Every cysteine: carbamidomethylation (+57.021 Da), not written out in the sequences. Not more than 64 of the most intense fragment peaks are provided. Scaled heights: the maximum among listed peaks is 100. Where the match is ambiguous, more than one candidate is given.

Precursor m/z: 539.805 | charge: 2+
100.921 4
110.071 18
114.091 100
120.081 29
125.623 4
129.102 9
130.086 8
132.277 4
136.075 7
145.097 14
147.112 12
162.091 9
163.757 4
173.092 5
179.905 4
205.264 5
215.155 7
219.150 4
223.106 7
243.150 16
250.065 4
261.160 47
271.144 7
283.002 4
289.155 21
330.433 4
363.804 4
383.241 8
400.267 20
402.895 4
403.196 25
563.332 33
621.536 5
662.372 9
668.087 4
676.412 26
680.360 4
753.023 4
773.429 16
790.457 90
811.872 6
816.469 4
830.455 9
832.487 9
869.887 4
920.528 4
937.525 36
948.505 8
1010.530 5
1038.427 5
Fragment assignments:
  147.112 y1
  400.267 y3
  563.332 y4
  676.412 y5
  790.457 y6
  937.525 y7
  289.155 b2
  403.196 b3
  129.102 y1-H2O
  130.086 y1-NH3
  383.241 y3-NH3
  773.429 y6-NH3
  271.144 b2-H2O
  114.091 a1
  261.160 a2
  120.081 Imm-F
  136.075 Imm-Y
Putative IDs:
#1 [Acetyl]-VFNLYPRK - firm
Mods: acetylation on the N-terminus; Calculated monoisotopic mass: 1077.5971 Da; Share of listed intensity explained: 71%; Bond coverage: 6 of 7; Protein match: Dihydropyrimidinase-related protein 2 (DPYSL2, Q16555); Position in protein: 391-398; Stretches of unproven order: P6-R7

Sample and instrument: Taxon: Homo sapiens. Proteins were cut into peptides with trypsin. The experiment used HCD for fragmentation.